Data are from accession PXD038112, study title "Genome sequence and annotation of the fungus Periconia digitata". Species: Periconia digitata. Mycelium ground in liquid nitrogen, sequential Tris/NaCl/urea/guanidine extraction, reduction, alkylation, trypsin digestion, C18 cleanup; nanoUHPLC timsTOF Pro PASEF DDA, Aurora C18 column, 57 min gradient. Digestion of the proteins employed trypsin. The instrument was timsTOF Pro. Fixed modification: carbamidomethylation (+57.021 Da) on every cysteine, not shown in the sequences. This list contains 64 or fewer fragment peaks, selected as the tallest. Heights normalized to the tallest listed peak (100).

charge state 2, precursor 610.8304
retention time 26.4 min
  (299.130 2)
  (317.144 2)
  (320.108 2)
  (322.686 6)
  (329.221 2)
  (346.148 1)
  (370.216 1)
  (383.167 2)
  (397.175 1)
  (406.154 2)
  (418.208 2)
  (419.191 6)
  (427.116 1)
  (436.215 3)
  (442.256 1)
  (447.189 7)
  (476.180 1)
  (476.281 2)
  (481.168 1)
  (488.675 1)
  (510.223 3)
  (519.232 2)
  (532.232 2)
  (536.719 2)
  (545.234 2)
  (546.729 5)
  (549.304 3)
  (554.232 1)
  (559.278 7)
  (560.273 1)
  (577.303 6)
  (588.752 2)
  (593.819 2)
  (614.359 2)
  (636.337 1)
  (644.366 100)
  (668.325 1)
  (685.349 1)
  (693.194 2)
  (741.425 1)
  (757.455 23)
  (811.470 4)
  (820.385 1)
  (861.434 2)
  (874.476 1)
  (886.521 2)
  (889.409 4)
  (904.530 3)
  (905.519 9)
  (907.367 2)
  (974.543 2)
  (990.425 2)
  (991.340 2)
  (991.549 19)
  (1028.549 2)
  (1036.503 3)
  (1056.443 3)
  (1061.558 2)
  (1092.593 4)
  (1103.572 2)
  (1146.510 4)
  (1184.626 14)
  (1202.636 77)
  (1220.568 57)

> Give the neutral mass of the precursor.
1219.646 Da = 2 × (m/z − 1.00728).

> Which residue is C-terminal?
R = arginine.

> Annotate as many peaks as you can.
y4+ at 476.281, y6+ at 644.366, y6++ at 322.686, y7+ at 757.455, y8+ at 904.530, y9+ at 991.549, y10+ at 1092.593, b3+ at 317.144, b5+ at 577.303, y8-H2O+ at 886.521, y9-NH3+ at 974.543, b3-H2O+ at 299.130, b4-NH3+ at 447.189, b5-H2O+ at 559.278, b5-NH3+ at 560.273, b10-H2O+ at 1028.549, a5+ at 549.304

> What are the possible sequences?
1) QTSFLPASTIR (confidence 99%)

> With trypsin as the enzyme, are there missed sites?
None present.

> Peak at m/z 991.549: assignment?
m/z 991.549 is due to y9+, that is, the last 9 residues (SFLPASTIR), charge 1+.

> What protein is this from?
Threonine synthase (PDIGIT_LOCUS797, A0A9W4XDE9), residues 262 to 272.

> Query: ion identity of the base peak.
Peak m/z 644.366 -> y6+: the last 6 residues (PASTIR), charge 1+.